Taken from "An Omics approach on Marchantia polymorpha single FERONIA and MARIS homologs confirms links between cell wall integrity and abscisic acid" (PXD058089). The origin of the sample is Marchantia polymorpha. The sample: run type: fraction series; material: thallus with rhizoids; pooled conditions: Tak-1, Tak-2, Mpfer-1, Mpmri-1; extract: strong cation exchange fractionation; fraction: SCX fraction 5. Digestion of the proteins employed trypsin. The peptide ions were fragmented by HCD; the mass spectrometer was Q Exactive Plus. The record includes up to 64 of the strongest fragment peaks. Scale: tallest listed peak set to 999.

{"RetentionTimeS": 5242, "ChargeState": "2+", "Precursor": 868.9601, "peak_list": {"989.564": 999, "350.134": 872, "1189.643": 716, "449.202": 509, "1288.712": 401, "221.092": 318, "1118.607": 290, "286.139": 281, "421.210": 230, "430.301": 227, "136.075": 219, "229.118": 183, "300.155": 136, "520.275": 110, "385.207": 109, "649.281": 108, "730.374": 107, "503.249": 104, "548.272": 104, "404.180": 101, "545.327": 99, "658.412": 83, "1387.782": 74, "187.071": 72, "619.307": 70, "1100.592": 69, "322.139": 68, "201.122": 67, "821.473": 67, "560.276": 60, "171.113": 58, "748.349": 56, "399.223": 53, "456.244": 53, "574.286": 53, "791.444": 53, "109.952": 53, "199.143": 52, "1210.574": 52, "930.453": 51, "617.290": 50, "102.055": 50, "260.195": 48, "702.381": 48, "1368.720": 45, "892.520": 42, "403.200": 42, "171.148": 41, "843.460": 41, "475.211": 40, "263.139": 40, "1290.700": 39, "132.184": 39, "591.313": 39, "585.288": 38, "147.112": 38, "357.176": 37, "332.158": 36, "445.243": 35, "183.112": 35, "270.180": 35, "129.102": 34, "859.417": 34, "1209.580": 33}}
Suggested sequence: YGEVVAEPAYLDGILK
Posterior probability: 0.99
Chemical formula: C81H125N17O25
Theoretical neutral mass: 1735.9033 Da
Precursor error: +1.4 ppm
Matched intensity: 84%
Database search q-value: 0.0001
Protein's organism: Marchantia polymorpha
Measured neutral mass: 1735.906 Da
Ion assignments:
989.564 → y9
350.134 → b3
1189.643 → y11
449.202 → b4
1288.712 → y12
221.092 → b2
1118.607 → y10
286.139 → int GEV
421.210 → a4
430.301 → y4
136.075 → immonium Y
229.118 → int EV
300.155 → int VAE
520.275 → a5
385.207 → int GEVV
548.272 → b5
545.327 → y5
658.412 → y6
1387.782 → y13
187.071 → int GE
619.307 → b6
1100.592 → y10-H2O
322.139 → a3
201.122 → int EV-CO
821.473 → y7
171.113 → int VA
748.349 → b7
399.223 → int EVVA
199.143 → int VV
617.290 → int PAYLDG
102.055 → immonium E
260.195 → y2
892.520 → y8
171.148 → int VV-CO
591.313 → a6
147.112 → y1
332.158 → int PAY
445.243 → int PAYL
270.180 → int VVA
129.102 → y1-H2O